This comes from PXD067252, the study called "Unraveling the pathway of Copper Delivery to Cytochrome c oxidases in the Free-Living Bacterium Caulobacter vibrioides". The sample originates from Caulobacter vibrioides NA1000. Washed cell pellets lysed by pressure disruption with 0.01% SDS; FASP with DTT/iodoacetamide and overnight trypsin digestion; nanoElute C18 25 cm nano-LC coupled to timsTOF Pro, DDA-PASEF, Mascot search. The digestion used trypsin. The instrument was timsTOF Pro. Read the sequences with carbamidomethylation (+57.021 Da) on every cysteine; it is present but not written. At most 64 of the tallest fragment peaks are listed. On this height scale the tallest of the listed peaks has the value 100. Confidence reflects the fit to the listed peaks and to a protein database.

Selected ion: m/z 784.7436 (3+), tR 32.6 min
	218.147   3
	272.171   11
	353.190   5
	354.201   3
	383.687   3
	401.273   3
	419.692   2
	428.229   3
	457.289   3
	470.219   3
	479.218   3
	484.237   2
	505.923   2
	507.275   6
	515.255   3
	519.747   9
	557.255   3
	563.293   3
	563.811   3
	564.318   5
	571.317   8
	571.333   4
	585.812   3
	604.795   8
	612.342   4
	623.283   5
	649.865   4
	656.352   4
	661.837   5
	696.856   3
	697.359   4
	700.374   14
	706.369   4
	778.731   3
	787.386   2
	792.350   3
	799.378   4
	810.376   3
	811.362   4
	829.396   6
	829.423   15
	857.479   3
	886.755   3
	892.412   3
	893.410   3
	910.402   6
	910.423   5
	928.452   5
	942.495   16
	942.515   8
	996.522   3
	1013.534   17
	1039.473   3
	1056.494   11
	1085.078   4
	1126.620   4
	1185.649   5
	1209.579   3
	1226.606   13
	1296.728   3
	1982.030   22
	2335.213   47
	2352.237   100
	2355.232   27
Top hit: QGGKPGDSTVEIGLAIEENGKPR (70%); else QGGKPGDSSIEIGLAIEENGKPR (20%)
Different peptides fit this precursor.
Neutral mass: 2351.209 Da
Fragment matches for the first candidate:
	218.147   3 n/a
	272.171   11 y2
	353.190   5 b4-H2O
	354.201   3 n/a
	383.687   3 n/a
	401.273   3 n/a
	419.692   2 n/a
	428.229   3 n/a
	457.289   3 y4
	470.219   3 n/a
	479.218   3 n/a
	484.237   2 n/a
	505.923   2 n/a
	507.275   6 y9^2
	515.255   3 n/a
	519.747   9 b11-H2O^2
	557.255   3 int PGDSTV
	563.293   3 n/a
	563.811   3 y10^2
	564.318   5 n/a
	571.317   8 n/a
	571.333   4 y5
	585.812   3 n/a
	604.795   8 b13-H2O^2
	612.342   4 n/a
	623.283   5 b7-NH3
	649.865   4 n/a
	656.352   4 n/a
	661.837   5 b14-NH3^2
	696.856   3 b15-H2O^2
	697.359   4 b15-NH3^2
	700.374   14 y6
	706.369   4 n/a
	778.731   3 parent-H2O^3
	787.386   2 n/a
	792.350   3 n/a
	799.378   4 n/a
	810.376   3 b9-H2O
	811.362   4 b9-NH3
	829.396   6 n/a
	829.423   15 y7
	857.479   3 n/a
	886.755   3 n/a
	892.412   3 n/a
	893.410   3 n/a
	910.402   6 n/a
	910.423   5 b10-NH3
	928.452   5 n/a
	942.495   16 y8
	942.515   8 n/a
	996.522   3 y9-NH3
	1013.534   17 y9
	1039.473   3 b11-NH3
	1056.494   11 b11
	1085.078   4 n/a
	1126.620   4 y10
	1185.649   5 n/a
	1209.579   3 b13-NH3
	1226.606   13 b13
	1296.728   3 y12
	1982.030   22 y19
	2335.213   47 n/a
	2352.237   100 n/a
	2355.232   27 n/a